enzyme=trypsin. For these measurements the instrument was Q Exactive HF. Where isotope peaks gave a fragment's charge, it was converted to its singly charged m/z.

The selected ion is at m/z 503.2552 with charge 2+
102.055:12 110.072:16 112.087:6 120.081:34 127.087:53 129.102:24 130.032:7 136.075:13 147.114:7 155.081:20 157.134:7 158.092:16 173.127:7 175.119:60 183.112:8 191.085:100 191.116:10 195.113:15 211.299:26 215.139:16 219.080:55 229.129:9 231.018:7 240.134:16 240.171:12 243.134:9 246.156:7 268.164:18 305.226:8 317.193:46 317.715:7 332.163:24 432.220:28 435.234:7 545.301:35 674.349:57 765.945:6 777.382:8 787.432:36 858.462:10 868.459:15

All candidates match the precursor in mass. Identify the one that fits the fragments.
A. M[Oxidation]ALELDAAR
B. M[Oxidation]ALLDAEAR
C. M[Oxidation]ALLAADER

Option A, M[Oxidation]ALELDAAR.

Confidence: very high
Fragment assignments:
a2	191.085
y1	175.119
y6	674.349
b2	219.080
y3	317.193
y7	787.432
y5	545.301
y4	432.220
b3	332.163
b2-CH4SO	155.081
b3-CH4SO	268.164
int(LE-CO)	215.139
y1-NH3	158.092
immonium E	102.055
y8	858.462
int(LE)	243.134
y2-NH3	229.129
y2	246.156
immonium R-NH3	112.087